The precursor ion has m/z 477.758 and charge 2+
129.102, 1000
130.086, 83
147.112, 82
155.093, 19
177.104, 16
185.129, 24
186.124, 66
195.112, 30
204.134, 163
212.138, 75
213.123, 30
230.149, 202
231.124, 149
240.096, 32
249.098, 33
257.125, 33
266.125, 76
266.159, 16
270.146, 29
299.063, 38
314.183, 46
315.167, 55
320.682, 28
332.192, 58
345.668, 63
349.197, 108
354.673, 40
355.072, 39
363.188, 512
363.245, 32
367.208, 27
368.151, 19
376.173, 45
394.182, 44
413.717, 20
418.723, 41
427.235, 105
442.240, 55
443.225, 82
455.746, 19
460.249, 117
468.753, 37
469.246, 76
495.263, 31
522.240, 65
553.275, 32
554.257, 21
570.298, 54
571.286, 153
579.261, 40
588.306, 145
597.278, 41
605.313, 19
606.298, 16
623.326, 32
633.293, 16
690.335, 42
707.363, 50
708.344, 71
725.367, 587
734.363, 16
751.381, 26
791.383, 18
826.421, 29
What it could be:
1. TKHQQQGK (prob. 0.99)
Modifications: none; Elemental formula: C39H67N15O13; Matched intensity: 82%; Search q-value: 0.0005; Precursor neutral mass: 953.501 Da; Order taken from the database: none
Assigned peaks:
| m/z | ion |
|---|---|
| 129.102 | y1-H2O |
| 130.086 | y1-NH3 |
| 147.112 | y1 |
| 186.124 | y2-H2O |
| 204.134 | y2 |
| 212.138 | b2-H2O |
| 213.123 | b2-NH3 |
| 230.149 | b2 |
| 257.125 | QQ internal |
| 266.125 | HQ internal |
| 266.159 | KH internal |
| 314.183 | y3-H2O |
| 315.167 | y3-NH3 |
| 332.192 | y3 |
| 349.197 | b3-H2O |
| 354.673 | y6-NH3 2+ |
| 363.188 | y6 2+ |
| 367.208 | b3 |
| 394.182 | HQQ internal |
| 418.723 | y7-NH3 2+ |
| 427.235 | y7 2+ |
| 442.240 | y4-H2O |
| 443.225 | y4-NH3 |
| 460.249 | y4 |
| 468.753 | parent-H2O 2+ |
| 469.246 | parent-NH3 2+ |
| 495.263 | b4 |
| 522.240 | HQQQ internal |
| 571.286 | y5-NH3 |
| 588.306 | y5 |
| 605.313 | b5-H2O |
| 606.298 | b5-NH3 |
| 623.326 | b5 |
| 708.344 | y6-NH3 |
| 725.367 | y6 |
| 751.381 | b6 |
| 791.383 | b7-NH3 |

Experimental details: Species listed for the study: Legionella pneumophila subsp. pneumophila and Legionella pneumophila subsp. pneumophila str. Philadelphia 1. StrepXT affinity purification, SDS-PAGE, gel band excision, digestion, LC-MS/MS on Orbitrap Exploris 240. Sample conditions: strain: Philadelphia 1 (ATCC 33152); extract: StrepXT affinity purification, SDS-PAGE gel band. The protein sample was treated with trypsin for digestion. Acquired on Orbitrap Exploris 240.